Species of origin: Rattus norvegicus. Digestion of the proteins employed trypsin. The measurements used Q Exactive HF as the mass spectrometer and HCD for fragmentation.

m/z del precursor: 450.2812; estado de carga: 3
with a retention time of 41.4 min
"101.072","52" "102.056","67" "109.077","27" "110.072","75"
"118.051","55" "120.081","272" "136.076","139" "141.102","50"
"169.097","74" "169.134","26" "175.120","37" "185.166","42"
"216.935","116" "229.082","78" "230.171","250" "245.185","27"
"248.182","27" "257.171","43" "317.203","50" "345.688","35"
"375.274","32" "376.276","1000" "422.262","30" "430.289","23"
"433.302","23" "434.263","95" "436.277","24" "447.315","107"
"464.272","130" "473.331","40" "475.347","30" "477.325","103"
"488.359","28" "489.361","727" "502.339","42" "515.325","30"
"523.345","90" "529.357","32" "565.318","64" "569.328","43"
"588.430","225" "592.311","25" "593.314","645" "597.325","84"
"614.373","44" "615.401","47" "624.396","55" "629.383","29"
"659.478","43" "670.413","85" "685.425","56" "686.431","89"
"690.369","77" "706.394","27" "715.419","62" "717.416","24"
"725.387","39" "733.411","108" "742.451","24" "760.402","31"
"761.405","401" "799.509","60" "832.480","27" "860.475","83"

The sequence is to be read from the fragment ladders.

The 3+ precursor ion, m/z 450.2812, has neutral mass 1347.822 Da.

y ladder, starting at 19.018 for water plus a proton, read from the C-terminus:
y1 376.276: +357.258 = K(+229.16)
y2 489.361: +113.085 = L/I
y3 588.430: +99.069 = V
End of the y ladder to MH+: 760.40 = a gap, left open

b series, N-terminal residue first, counted from a proton (1.007):
b1 317.203: +316.196 = S with the terminal +229.16
b2 464.272: +147.069 = F
b3 593.314: +129.042 = E
b4 690.369: +97.055 = P
b5 761.405: +71.036 = A
b6 860.475: +99.070 = V
MH+ less water exceeds the last b ion by 470.34, corresponding to a gap (could be K(+229.16) + L/I, in either order)

The matched peptide is [TMT6plex]-SFEPAVLK[TMT6plex], calculated mass 1347.817 Da. The ladders do not distinguish L from I.

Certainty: 0.99
Peak annotations:
376.276: y1
489.361: y2
593.314: b3
761.405: b5
120.081: immonium F
230.171: whole tag
588.430: y3
464.272: b2
733.411: a5
860.475: b6
690.369: b4
169.097: int(PA)
102.056: immonium E
565.318: a3
141.102: int(PA-CO)
317.203: b1
832.480: a6
245.185: y2 2+
436.277: a2